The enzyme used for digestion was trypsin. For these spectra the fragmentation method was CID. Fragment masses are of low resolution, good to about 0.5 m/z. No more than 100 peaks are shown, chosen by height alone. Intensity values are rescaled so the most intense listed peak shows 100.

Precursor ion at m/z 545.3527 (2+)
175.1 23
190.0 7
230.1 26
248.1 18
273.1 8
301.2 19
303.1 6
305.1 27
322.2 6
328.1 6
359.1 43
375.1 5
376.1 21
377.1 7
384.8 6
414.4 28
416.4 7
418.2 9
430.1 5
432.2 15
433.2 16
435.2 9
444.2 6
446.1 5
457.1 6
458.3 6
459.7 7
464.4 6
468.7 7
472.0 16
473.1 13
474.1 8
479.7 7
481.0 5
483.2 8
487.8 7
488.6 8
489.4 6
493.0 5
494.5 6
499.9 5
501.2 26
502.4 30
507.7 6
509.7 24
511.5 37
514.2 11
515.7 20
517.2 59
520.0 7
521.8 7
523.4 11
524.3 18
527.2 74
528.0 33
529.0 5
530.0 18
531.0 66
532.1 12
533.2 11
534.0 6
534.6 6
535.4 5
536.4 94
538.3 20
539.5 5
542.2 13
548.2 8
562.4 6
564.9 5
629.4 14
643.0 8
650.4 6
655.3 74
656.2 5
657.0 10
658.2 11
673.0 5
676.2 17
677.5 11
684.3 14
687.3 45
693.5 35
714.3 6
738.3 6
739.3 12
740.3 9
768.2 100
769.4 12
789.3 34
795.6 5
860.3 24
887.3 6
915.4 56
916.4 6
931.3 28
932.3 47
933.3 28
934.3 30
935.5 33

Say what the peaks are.
b5 at 768.2 | parent-H2O(2+) at 536.4 | b4 at 655.3 | b6 at 915.4 | y6 at 789.3 | y1 at 175.1 | b1 at 301.2 | y5 at 676.2 | b3 at 542.2 | b5+i at 769.4 | a3 at 514.2 | y3 at 435.2 | y4 at 548.2 | a1 at 273.1 | b6+i at 916.4 | b4+i at 656.2

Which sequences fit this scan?
(tmt)-ALQLLFR - 0.95